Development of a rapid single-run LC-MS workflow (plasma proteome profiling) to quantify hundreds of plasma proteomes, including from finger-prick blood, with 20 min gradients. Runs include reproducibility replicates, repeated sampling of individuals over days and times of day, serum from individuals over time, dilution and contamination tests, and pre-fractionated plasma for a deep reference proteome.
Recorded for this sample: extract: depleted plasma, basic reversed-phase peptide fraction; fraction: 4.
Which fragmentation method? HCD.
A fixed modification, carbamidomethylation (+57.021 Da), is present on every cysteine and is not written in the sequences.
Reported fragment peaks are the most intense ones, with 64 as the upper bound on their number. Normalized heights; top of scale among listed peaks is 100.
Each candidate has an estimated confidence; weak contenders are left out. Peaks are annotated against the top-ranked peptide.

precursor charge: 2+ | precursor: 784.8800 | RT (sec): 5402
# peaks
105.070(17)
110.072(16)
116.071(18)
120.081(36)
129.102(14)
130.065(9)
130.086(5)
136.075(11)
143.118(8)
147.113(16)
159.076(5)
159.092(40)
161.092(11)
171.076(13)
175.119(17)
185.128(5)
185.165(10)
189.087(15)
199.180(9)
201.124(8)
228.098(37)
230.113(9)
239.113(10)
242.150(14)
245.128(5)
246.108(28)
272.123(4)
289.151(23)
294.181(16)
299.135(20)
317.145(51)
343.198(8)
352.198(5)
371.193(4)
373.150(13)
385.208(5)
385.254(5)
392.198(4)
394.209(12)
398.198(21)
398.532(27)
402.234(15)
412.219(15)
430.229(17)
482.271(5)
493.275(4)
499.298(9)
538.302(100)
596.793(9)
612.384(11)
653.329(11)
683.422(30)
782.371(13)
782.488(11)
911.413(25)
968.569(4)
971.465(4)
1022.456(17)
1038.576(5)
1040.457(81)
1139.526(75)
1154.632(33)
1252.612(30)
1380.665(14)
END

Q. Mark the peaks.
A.
538.302  y4
1040.457  y8
1139.526  y9
317.145  b4
228.098  b3-H2O
120.081  imm(F)
1252.612  y10
246.108  b3
911.413  y7
289.151  a4
299.135  b4-H2O
430.229  b5
1022.456  y8-H2O
294.181  y2
147.113  y1
402.234  a5
189.087  b2
412.219  b5-H2O
242.150  internal GAL
129.102  y1-H2O
1380.665  y12
171.076  b2-H2O
782.371  y6
161.092  a2
653.329  y5
230.113  internal TGA
343.198  internal TGAL
159.076  internal TG
130.086  y1-NH3
245.128  internal PF
185.128  internal AL
392.198  internal PFF

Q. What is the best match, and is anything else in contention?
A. STGALVEEEDPFFK
Match confidence: 0.99

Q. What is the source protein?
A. Pigment epithelium-derived factor (SERPINF1, P36955), residues 35 to 48.